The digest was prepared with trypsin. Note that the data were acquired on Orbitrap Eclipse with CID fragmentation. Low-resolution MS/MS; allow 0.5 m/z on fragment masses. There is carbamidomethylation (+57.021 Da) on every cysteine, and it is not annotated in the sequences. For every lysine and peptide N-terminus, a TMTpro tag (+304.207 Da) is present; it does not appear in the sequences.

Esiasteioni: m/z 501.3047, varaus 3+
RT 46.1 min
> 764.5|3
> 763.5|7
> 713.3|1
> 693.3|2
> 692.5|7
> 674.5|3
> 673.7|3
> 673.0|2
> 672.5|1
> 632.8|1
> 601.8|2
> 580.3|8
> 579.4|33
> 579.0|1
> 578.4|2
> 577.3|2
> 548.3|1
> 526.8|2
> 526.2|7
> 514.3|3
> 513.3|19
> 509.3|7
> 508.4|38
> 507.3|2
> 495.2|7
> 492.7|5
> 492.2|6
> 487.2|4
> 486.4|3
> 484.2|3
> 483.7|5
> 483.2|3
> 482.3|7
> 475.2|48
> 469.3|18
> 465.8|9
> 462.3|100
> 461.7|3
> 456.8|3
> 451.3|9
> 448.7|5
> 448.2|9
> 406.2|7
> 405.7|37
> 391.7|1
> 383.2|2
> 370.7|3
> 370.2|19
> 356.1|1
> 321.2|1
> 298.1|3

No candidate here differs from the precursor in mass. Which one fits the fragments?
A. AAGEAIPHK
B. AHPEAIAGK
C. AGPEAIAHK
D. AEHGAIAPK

The answer is B, AHPEAIAGK. Tally of matched b and y ions: 2 for A, 11 for B, 3 for C and 4 for D.

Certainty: firm
Peaks accounted for: 370.2 b4 2+, 405.7 b5 2+, 451.3 y1, 462.3 b6 2+, 508.4 y2, 509.3 y2 13C, 513.3 b2, 514.3 b2 13C, 579.4 y3, 580.3 y3 13C, 692.5 y4, 693.3 y4 13C, 763.5 y5, 764.5 y5 13C